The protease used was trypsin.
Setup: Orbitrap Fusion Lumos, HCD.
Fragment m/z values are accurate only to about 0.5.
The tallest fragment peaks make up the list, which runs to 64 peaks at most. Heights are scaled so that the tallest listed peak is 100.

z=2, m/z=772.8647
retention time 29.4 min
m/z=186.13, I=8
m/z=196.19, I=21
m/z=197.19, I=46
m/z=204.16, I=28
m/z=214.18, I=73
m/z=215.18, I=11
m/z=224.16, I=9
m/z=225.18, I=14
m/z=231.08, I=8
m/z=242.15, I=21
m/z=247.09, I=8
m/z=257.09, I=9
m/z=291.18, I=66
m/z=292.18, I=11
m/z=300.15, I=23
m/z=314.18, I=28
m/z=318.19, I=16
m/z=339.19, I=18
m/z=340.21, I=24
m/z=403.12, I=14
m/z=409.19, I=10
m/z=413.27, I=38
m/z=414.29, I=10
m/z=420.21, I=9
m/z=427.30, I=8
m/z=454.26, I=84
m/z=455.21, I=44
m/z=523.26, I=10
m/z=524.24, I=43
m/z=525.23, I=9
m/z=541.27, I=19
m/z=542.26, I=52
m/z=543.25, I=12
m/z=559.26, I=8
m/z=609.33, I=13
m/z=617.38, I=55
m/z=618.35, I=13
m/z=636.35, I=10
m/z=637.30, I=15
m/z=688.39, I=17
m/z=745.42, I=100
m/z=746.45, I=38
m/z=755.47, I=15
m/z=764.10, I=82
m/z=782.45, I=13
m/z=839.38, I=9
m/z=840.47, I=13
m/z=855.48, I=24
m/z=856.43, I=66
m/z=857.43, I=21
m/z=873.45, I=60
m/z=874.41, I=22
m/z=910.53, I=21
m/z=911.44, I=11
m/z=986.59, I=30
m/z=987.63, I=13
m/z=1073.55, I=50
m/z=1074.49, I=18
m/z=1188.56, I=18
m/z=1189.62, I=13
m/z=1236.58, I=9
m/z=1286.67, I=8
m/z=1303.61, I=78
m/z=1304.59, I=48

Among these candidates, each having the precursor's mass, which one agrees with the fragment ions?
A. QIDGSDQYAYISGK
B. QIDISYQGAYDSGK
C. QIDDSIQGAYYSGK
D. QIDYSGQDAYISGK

C. In terms of matched b and y ions, the counts are 6 for A, 6 for B, 14 for C and 5 for D.

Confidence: 0.99
Ion assignments: 745.42 y7, 454.26 y4, 764.10 precursor-H2O 2+, 1303.61 y12, 214.18 a2, 856.43 y8-NH3, 291.18 y3, 873.45 y8, 617.38 y5, 542.26 b5-NH3, 1073.55 y10, 1304.59 y12 M+1, 746.45 y7 M+1, 986.59 y9, 204.16 y2, 340.21 b3-NH3, 855.48 y8-H2O, 874.41 y8 M+1, 910.53 b9-H2O, 242.15 b2, 541.27 b5-H2O, 339.19 b3-H2O, 1188.56 y11, 688.39 y6, 225.18 b2-NH3, 840.47 b8-NH3, 987.63 y9 M+1, 782.45 b7-H2O, 618.35 y5 M+1, 1189.62 y11 M+1, 543.25 b5-NH3 M+1, 839.38 b8-H2O, 1236.58 b11-H2O, 224.16 b2-H2O, 559.26 b5, 186.13 y2-H2O